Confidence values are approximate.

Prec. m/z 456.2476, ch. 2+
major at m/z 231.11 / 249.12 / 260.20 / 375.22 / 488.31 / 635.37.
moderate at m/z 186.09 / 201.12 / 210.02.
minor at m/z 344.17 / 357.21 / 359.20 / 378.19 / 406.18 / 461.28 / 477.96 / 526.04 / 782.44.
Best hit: EFFIDLK [almost certain]
Calculated monoisotopic mass: 910.4800 Da; Mass error: +0.7 ppm; Bond coverage: 5 of 6; Residues whose order the peaks leave open: L6-K7
What each peak is:
260.20	y2
375.22	y3
488.31	y4
635.37	y5
782.44	y6
357.21	y3-H2O
406.18	b3-H2O
249.12	a2

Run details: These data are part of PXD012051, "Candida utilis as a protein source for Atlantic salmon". Organism of origin: Salmo salar. Experimental condition: material: blood plasma. The protease here was trypsin. Instrument: Q Exactive.